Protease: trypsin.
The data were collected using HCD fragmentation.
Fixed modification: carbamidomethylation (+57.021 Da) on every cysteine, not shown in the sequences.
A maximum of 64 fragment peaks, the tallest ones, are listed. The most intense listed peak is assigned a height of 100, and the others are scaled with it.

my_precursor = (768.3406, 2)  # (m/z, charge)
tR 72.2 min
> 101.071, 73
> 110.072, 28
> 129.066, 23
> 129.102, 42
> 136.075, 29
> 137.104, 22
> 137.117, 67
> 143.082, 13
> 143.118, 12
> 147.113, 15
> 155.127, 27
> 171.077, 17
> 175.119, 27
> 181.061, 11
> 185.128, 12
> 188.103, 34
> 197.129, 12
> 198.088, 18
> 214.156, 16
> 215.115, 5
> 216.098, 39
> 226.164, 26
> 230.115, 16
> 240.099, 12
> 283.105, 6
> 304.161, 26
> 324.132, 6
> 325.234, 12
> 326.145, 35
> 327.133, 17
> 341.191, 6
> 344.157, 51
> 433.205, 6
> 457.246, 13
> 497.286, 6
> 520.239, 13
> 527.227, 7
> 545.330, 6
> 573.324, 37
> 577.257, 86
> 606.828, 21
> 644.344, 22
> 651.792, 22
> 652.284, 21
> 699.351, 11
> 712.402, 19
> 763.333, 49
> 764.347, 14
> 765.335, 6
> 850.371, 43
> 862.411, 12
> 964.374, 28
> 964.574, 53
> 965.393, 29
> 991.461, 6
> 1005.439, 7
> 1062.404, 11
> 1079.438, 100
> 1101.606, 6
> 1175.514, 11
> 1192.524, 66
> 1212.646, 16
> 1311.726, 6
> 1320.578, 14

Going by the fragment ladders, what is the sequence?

Converting the precursor at m/z 768.3406 (2+) to neutral mass gives 1534.667 Da.

y series (read from the C-terminus; start 19.018, water plus a proton):
y1 175.119: +156.101 = R
y2 304.161: +129.042 = E
y3 433.205: +129.044 = E
y4 520.239: +87.034 = S
y5 577.257: +57.018 = G
y6 763.333: +186.076 = W
y7 850.371: +87.038 = S
y8 965.393: +115.022 = possibly D
y9 1079.438: +114.045 = N
y10 1192.524: +113.086 = L/I
y11 1320.578: +128.054 = Q
Beyond the last y ion, up to the whole peptide (MH+): 215.10 = a gap that may be N + T, or Q + S (this step gives no order)

b ions in order from the N-terminus, measured from a proton (1.007):
b2 216.098: +215.091 = a gap that may be N + T, or Q + S (this step gives no order)
b3 344.157: +128.059 = Q
b4 457.246: +113.089 = L/I

That gives [215.091 Da]QLN[115.022 Da]SWGSEER; these steps do not settle the rest. L stands for leucine or isoleucine, which have the same mass.

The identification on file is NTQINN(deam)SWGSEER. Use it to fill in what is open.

215.091 = NT (calculated 215.091)
115.022 = N(deam) (calculated 115.027)
Peptide mass: 1534.665 Da (calculated).

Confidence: almost certain, 98%
Fragment ions:
ion	m/z
y9	1079.438
y5	577.257
Q immonium	101.071
y10	1192.524
b3	344.157
y6	763.333
y7	850.371
b2	216.098
b3-H2O	326.145
a2	188.103
y8	965.393
y1	175.119
y2	304.161
y11-H2O 2+	651.792
y11-NH3 2+	652.284
b2-H2O	198.088
b3-NH3	327.133
int. TQ	230.115
y11	1320.578
b4	457.246
y4	520.239
y9-NH3	1062.404
y3	433.205